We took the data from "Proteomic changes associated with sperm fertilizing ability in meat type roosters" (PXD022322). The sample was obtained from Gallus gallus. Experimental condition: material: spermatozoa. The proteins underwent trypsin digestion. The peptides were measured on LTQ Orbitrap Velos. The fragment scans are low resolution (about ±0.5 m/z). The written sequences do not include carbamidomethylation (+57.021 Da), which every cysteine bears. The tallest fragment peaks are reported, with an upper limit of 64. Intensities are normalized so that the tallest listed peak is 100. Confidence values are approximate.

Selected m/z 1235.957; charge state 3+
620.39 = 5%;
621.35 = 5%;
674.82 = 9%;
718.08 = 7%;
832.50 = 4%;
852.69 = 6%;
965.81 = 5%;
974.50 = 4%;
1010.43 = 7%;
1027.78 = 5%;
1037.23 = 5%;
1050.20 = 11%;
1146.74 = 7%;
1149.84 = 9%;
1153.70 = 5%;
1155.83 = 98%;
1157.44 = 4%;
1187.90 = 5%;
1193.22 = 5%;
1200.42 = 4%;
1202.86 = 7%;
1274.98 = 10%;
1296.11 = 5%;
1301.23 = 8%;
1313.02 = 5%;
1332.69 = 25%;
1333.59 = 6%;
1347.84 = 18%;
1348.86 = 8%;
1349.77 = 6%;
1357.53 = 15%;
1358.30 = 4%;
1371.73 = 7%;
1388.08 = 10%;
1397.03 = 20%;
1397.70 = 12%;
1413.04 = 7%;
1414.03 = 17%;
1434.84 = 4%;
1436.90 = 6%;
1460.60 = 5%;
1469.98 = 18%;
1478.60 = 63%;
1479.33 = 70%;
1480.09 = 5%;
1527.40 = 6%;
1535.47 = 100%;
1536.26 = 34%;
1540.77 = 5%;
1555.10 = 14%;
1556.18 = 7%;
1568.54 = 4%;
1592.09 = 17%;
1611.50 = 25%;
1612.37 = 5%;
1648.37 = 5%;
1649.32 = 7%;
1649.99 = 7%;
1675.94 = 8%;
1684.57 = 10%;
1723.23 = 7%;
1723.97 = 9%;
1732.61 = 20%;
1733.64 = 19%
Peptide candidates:
#1 EIPANIIYEDEQCLAFHDISPQAPTHFLVIPK [strong]
Modified residues: only the fixed ones
Share of listed intensity explained: 22%
Cleavages seen: 7 of 31
Organism: Gallus gallus
Observed mass: 3704.849 Da
Ions assigned:
b6-18	620.39
b6-17	621.35
y12^2+	674.82
y13^2+	718.08
y22^2+	1274.98
y12	1347.84
y12 isotope	1348.86
y24-18^2+ or y24-17^2+	1388.08
y24^2+	1397.03
b12-18	1397.70
y13	1434.84
y25^2+	1478.60
y28^2+	1648.37
y30^2+	1732.61